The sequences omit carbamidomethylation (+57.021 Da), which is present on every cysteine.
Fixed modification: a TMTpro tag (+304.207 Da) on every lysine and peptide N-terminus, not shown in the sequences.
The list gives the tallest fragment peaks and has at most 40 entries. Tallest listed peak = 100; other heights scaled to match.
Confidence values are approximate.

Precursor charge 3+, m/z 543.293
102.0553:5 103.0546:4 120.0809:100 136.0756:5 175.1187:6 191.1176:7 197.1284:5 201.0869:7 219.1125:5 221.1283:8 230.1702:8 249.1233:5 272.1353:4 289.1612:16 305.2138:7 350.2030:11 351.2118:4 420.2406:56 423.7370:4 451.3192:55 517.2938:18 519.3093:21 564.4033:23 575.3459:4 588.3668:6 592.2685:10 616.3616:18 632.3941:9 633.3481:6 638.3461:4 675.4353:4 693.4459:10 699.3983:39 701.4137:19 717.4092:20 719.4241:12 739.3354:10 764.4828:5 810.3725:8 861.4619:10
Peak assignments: 175.1187 = y1 +R, 289.1612 = y2 +N, 592.2685 = y5 +STD, 739.3354 = y6 +F, 810.3725 = y7 +A, 420.2406 = b1 +D, 519.3093 = b2 +V, 632.3941 = b3 +L, 719.4241 = b4 +S, 272.1353 = y2-NH3, 701.4137 = b4-H2O, 191.1176 = internal-AF-CO, 219.1125 = internal-AF, 120.0809 = F immonium, 305.2138 = intact tag
Proposed peptide: DVLSVAFSTDNR
Conf.: 0.99
Other contenders: nothing close
Molecular formula: C64[13C]7H115N17[15N]2O24
Calculated mass: 1626.8538 Da
Share of listed intensity explained: 50%
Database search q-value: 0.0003
Neutral mass: 1626.857 Da

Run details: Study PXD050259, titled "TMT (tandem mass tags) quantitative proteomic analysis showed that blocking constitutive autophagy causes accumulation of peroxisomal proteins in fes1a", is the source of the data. The analysed material came from Arabidopsis thaliana. Recorded for this sample: material: seedlings; medium: MS solid medium. Proteolysis was carried out with trypsin. Recorded with HCD fragmentation (instrument: Q Exactive HF).